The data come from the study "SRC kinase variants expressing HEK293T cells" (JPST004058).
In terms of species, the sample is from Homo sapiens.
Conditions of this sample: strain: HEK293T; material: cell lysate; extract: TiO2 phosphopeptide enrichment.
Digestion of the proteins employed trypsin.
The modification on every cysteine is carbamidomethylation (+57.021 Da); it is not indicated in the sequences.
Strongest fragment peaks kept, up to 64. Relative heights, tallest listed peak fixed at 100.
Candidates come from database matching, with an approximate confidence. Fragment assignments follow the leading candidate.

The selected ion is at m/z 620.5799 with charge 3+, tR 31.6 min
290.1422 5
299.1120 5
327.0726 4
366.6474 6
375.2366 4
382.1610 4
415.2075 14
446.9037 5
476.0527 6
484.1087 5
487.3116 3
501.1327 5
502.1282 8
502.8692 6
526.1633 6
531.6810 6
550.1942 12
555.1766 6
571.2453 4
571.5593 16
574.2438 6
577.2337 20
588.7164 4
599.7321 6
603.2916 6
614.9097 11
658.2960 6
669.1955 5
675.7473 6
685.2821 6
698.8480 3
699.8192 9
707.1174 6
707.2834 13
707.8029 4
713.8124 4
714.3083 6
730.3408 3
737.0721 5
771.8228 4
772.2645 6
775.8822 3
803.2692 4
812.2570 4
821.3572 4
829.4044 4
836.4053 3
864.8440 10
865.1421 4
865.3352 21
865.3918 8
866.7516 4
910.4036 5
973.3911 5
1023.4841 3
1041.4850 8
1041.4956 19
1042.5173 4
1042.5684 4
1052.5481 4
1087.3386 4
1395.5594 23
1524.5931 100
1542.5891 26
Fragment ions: 1524.59: y(11)-H2O, 1542.59: y(11), 1395.56: y(10)-H2O, 415.21: y(6)++, 707.28: y(10)++, 614.91: precursor-NH3+++, 864.84: y(12)++, 1041.49: y(8), 829.40: y(6), 487.31: y(4), 730.34: y(5), 1023.48: y(8)-H2O
Top hit: MWEEY(ph)PDVY(ph)GVRR
Confidence in the match: 0.99
PTMs: phosphorylation on Y5 and phosphorylation on Y9
Chemical formula: C77H112N20O28P2S
Theoretical neutral mass: 1858.7151 Da
Precursor error: +1.5 ppm
Matched intensity: 40%
Cleavages seen: 7 of 12
Protein: Chromodomain-helicase-DNA-binding protein 2 (CHD2, O14647)
Protein positions: 99-111
Organism: Homo sapiens
Neutral mass: 1858.718 Da
Order not fixed by the main ion series: E4-Y5, P6-D7, G10-R13